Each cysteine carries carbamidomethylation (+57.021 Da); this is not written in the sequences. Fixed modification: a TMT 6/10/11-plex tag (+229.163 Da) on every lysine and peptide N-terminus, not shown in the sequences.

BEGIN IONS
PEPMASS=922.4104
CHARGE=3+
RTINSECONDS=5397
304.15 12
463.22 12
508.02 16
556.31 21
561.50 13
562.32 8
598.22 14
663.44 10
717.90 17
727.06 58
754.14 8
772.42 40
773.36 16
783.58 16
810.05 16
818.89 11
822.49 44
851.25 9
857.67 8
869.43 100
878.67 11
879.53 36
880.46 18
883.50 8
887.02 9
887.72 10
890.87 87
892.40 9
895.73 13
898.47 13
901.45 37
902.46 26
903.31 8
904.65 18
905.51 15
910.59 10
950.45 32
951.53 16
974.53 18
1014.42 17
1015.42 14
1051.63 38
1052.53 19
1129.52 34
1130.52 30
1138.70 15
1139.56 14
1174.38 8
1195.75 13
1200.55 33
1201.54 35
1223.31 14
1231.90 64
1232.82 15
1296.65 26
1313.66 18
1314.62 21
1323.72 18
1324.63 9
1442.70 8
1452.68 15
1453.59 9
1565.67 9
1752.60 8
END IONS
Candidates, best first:
#1 SWCSEATSGQELADLESEHDER (prob. 99%)
PTMs: only the fixed ones; Molecular formula: C110[13C]4H174N31[15N]O46S; Monoisotopic mass: 2764.2085 Da; Precursor error: +0.3 ppm; Intensity explained: 56%; Backbone bonds with an ion: 15 of 21; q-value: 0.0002; From protein: Zinc finger protein 692 (ZNF692, Q9BU19); Residues: 146-167; Neutral mass: 2764.209 Da; Order not fixed by the main ion series: S1-C3, S4-E5, G9-Q10, S17-E18, E21-R22
Annotated peaks: y2+ 304.15; y8++ 508.02; y4+ 556.31; b3+ 663.44; b11-H2O++ 717.90; b11++ 727.06; y6+ 772.42; y6+ 13C 773.36; b12++ 783.58; b13-H2O++ 810.05; b13++ 818.89; b5+ 879.53; b5+ 13C 880.46; y7-H2O+ 883.50; y7+ 901.45; y7+ 13C 902.46; b6+ 950.45; b6+ 13C 951.53; y8+ 1014.42; b7+ 1051.63; b7+ 13C 1052.53; y9+ 1129.52; y9+ 13C 1130.52; b8+ 1138.70; b19++ 1174.38; y10+ 1200.55; b20++ 1231.90; y11+ 1313.66; b10+ 1323.72; b10+ 13C 1324.63; y12+ 1442.70; b11+ 1452.68; b11+ 13C 1453.59; b12+ 1565.67

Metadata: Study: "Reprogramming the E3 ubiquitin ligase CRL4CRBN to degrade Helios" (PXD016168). The sample analysed here came from Homo sapiens. Sample details: run type: fraction series; strain: Jurkat; material: cells; health: T-cell acute lymphoblastic leukemia cell line; time: 4 hours; tmt channels: vehicle (DMSO) x3, ALV1 1 µM, ALV2 1 µM; fraction: 23. Enzymatic digestion was performed using trypsin. Spectra were recorded on Orbitrap Fusion Lumos using CID fragmentation. Fragment tolerance: 0.5 m/z.